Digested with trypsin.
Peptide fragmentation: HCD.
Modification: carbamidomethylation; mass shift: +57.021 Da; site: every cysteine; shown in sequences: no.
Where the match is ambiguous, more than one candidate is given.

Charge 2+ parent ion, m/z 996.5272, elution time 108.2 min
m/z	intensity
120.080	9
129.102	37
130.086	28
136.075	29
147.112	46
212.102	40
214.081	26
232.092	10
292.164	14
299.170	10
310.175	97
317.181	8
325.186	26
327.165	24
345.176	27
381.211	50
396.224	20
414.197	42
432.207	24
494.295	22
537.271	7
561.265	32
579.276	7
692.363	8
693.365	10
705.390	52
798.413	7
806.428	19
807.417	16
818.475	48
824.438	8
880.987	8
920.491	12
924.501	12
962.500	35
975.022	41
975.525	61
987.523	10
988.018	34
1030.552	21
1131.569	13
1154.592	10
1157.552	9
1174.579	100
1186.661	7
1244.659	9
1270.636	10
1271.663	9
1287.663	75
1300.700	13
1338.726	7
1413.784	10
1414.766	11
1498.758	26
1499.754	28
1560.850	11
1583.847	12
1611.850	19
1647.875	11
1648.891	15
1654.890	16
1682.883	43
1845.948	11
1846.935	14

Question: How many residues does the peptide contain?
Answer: 17 residues in total.

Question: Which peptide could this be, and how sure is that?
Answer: [+43.0058]-TSLSFLNRPDLPNLAYK (confidence 99%)

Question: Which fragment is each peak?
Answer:
1174.579  b10
310.175  y2
1287.663  b11
705.390  y6
381.211  y3
818.475  y7
147.112  y1
1682.883  b15
414.197  b4-H2O
212.102  internal PN
129.102  y1-H2O
962.500  b8
988.018  p-NH3++
561.265  b5-H2O
136.075  Y immonium
130.086  y1-NH3
1499.754  b13 isotope
345.176  b3
1498.758  b13
214.081  b2-H2O
325.186  internal LPN
432.207  b4
327.165  b3-H2O
494.295  y4
1030.552  y9
396.224  internal PNLA
806.428  b14++
1611.850  b14
1654.890  a15
1648.891  y14 isotope
292.164  y2-H2O
1300.700  y11
924.501  y16++
1583.847  a14
1845.948  b16
1560.850  y13
1647.875  y14
299.170  internal NLA
1413.784  y12
987.523  p-H2O++
1270.636  b11-NH3
232.092  b2
120.080  F immonium
1157.552  b10-NH3
317.181  a3
824.438  y14++
880.987  y15++
692.363  b6
579.276  b5
1186.661  y10

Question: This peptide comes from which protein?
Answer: Palmitoyl-protein thioesterase ABHD10, mitochondrial (ABHD10, Q9NUJ1), residues 53 to 69.

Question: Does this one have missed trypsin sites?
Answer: The peptide contains none.

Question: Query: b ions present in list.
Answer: b2, b3, b4, b5, b6, b8, b10, b11, b13, b14, b15 and b16.

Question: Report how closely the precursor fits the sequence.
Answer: By calculation the m/z is 996.5311, which means an error of -3.9 ppm.